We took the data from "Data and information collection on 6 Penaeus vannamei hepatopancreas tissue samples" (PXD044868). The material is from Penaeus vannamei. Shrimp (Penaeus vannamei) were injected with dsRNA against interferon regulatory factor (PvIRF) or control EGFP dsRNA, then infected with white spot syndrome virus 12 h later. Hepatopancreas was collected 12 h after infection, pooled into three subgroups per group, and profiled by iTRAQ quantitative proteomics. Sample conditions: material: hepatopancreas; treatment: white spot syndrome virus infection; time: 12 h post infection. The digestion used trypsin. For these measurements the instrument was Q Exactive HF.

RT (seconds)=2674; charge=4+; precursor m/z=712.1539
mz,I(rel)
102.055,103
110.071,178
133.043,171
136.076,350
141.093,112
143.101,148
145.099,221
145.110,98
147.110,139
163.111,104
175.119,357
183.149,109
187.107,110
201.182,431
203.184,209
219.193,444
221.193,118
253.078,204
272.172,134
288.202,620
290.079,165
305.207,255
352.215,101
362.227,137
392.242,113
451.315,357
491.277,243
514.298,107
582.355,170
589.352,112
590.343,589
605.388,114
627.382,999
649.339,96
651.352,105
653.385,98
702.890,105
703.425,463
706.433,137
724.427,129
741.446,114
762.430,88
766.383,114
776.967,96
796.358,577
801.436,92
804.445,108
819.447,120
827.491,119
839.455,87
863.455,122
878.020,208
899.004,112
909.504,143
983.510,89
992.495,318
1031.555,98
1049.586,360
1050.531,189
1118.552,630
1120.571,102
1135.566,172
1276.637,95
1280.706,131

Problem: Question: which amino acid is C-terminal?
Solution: Lysine, written K.

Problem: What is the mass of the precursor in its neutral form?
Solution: A neutral mass of 2844.586 Da follows from (m/z − 1.00728) × 4.

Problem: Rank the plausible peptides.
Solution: {"(itraq8)-GEVIC(cam)EVTTAK(itraq8)PLDAAMK(itraq8)": "99%"}

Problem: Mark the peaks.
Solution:
b3	590.343
b4	703.425
y7	1049.586
y1	451.315
b6	992.495
b2	491.277
y11²⁺	878.020
imm C(cam)	133.043
y2	582.355
b1	362.227
internal TTAK(itraq8)	706.433
y4	724.427
b5	863.455
y10²⁺	827.491
internal TAK(itraq8)	605.388
y8²⁺	741.446
b11²⁺	899.004
imm E	102.055
y3	653.385
y9²⁺	776.967
y5	839.455